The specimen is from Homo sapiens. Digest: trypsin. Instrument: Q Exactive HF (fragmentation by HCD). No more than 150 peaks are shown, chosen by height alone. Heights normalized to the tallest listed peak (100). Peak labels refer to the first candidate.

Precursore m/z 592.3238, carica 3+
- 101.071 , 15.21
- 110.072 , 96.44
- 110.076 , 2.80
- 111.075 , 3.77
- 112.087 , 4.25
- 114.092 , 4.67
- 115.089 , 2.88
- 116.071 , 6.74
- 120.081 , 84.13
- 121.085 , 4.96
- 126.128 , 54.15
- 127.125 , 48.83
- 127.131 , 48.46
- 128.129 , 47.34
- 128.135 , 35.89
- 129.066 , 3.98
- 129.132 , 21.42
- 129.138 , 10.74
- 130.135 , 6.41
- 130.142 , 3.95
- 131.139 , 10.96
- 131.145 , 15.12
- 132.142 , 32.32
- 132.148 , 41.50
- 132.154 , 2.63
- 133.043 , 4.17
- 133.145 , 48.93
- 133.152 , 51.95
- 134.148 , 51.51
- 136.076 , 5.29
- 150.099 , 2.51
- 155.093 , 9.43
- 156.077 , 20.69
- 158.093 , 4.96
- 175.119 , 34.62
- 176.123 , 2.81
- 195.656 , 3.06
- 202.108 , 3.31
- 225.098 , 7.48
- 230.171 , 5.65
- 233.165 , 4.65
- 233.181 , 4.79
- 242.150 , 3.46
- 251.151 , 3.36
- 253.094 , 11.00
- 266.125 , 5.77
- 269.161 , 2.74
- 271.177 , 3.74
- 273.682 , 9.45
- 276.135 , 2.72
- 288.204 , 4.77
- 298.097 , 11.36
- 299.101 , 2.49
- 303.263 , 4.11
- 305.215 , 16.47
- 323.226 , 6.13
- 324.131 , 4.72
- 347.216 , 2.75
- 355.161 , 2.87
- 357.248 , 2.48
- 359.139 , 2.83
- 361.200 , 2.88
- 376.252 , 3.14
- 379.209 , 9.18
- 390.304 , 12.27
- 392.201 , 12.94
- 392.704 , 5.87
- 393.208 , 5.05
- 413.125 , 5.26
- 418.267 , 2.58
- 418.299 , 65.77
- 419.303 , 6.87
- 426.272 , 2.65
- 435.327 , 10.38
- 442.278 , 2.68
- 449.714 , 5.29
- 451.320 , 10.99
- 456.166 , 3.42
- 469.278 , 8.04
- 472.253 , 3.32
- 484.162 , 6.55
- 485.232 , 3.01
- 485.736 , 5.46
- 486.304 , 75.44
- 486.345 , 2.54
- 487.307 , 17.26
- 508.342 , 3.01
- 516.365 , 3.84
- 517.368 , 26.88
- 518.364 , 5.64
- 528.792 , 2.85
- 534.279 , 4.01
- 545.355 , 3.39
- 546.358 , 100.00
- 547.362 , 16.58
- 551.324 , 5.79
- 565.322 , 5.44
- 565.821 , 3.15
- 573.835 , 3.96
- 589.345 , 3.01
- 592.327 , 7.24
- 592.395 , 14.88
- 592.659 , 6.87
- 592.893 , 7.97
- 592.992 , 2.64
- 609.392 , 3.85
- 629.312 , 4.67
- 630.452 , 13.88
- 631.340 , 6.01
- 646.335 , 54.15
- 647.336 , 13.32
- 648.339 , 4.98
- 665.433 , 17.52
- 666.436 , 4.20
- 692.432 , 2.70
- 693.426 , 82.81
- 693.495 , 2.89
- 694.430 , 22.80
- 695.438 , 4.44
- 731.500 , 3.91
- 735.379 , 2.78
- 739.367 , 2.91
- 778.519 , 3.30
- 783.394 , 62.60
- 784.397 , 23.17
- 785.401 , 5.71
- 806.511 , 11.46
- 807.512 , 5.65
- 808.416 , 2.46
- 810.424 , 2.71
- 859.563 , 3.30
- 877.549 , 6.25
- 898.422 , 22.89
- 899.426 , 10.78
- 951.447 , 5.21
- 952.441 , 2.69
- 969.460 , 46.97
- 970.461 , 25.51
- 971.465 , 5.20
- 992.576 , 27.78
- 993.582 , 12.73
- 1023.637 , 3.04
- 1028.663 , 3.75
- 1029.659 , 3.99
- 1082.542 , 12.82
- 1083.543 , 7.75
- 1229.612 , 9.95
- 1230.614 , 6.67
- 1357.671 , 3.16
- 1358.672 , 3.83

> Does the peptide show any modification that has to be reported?
Affirmative: a TMTpro tag on the N-terminus and carbamidomethylation on C8.

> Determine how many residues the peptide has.
The peptide has 12 residues.

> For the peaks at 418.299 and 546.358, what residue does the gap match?
Spacing 128.059 -> glutamine (Q), residue mass 128.059.

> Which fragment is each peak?
175.12 [y1] | 288.20 [y2] | 486.30 [y4] | 646.34 [y5] | 783.39 [y6] | 392.20 [y6²⁺] | 898.42 [y7] | 449.71 [y7²⁺] | 969.46 [y8] | 485.23 [y8²⁺] | 1082.54 [y9] | 1229.61 [y10] | 1357.67 [y11] | 418.30 [b1] | 546.36 [b2] | 693.43 [b3] | 806.51 [b4] | 877.55 [b5] | 992.58 [b6] | 565.32 [b7²⁺] | 158.09 [y1-NH3] | 271.18 [y2-NH3] | 469.28 [y4-NH3] | 629.31 [y5-NH3] | 951.45 [y8-H2O] | 735.38 [b10-H2O²⁺] | 390.30 [a1] | 518.36 [a2] | 665.43 [a3] | 778.52 [a4] | 592.33 [p³⁺] | 225.10 [int(DH-CO)] | 253.09 [int(DH)] | 276.14 [int(QF)] | 298.10 [int(HC[Carbamidomethyl])] | 324.13 [int(ADH)] | 359.14 [int(C[Carbamidomethyl]PT)] | 413.13 [int(DHC[Carbamidomethyl])] | 484.16 [int(ADHC[Carbamidomethyl])] | 101.07 [Q immonium] | 110.07 [H immonium] | 112.09 [R-NH3 immonium] | 120.08 [F immonium] | 133.04 [C(cam) immonium] | 305.22 [whole tag] | 126.13 [tag reporter] | 127.13 [tag reporter] | 127.13 [tag reporter] | 128.13 [tag reporter] | 128.14 [tag reporter] | 129.13 [tag reporter] | 129.14 [tag reporter] | 130.14 [tag reporter] | 130.14 [tag reporter] | 131.14 [tag reporter] | 131.15 [tag reporter] | 132.14 [tag reporter] | 132.15 [tag reporter] | 132.15 [tag reporter] | 133.15 [tag reporter] | 133.15 [tag reporter] | 134.15 [tag reporter] | 111.08 [H immonium M+1] | 121.09 [F immonium M+1] | 176.12 [y1 M+1] | 299.10 [int(HC[Carbamidomethyl]) M+1] | 392.70 [y6²⁺ M+1] | 393.21 [y6²⁺ M+2] | 419.30 [b1 M+1] | 487.31 [y4 M+1] | 547.36 [b2 M+1] | 565.82 [b7²⁺ M+1] | 592.66 [p³⁺ M+1] | 592.99 [p³⁺ M+2] | 647.34 [y5 M+1] | 648.34 [y5 M+2] | 666.44 [a3 M+1] | 694.43 [b3 M+1] | 695.44 [b3 M+2] | 784.40 [y6 M+1] | 785.40 [y6 M+2] | 807.51 [b4 M+1] | 899.43 [y7 M+1] | 970.46 [y8 M+1] | 971.47 [y8 M+2] | 993.58 [b6 M+1] | 1083.54 [y9 M+1] | 1230.61 [y10 M+1] | 1358.67 [y11 M+1]

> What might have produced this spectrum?
[TMTpro]-LQFIADHC[Carbamidomethyl]PTLR (confidence 99%)

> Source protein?
COP9 signalosome complex subunit 1 (GPS1, Q13098), residues 60 to 71.